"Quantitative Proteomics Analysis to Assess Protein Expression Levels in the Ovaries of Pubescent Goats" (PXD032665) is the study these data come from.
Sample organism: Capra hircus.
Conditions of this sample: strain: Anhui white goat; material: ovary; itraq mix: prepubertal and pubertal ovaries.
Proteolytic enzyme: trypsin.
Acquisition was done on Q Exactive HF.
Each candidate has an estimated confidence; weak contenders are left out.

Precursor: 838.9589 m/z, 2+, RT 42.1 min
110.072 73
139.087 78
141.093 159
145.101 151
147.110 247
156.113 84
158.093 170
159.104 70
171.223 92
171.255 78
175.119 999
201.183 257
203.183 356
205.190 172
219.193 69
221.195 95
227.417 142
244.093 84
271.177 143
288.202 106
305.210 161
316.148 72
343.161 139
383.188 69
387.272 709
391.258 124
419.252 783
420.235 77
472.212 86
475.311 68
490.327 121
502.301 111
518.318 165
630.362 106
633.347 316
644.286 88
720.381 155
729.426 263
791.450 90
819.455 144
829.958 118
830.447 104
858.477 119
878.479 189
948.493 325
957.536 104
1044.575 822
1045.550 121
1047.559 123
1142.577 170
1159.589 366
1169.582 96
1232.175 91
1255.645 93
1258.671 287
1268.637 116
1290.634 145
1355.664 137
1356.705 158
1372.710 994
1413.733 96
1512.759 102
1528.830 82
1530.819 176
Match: (itraq8)-NVDSVEVQDVLR, probability 99%
Mods: an iTRAQ 8-plex tag on the N-terminus
Elemental formula: C64[13C]7H121N20[15N]O25
Calculated monoisotopic mass: 1675.9048 Da
Share of listed intensity explained: 68%
Source protein: FIIND domain-containing protein (LOC102180430, A0A452E1D3)
Residues: 496-507
Species: Capra hircus
Precursor neutral mass: 1675.903 Da
Order not shown by the fragments: none
Labelled peaks:
158.093	y1-NH3
175.119	y1
244.093	QD internal
271.177	y2-NH3
288.202	y2
305.210	tag ion
316.148	SVE internal
343.161	VQD internal
387.272	y3
391.258	a1
419.252	b1
490.327	a2
502.301	y4
518.318	b2
630.362	y5
633.347	b3
720.381	b4
729.426	y6
819.455	b5
829.958	prec-H2O++
830.447	prec-NH3++
858.477	y7
948.493	b6
957.536	y8
1044.575	y9
1047.559	b7
1142.577	y10-NH3
1159.589	y10
1258.671	y11
1290.634	b9
1372.710	b10-NH3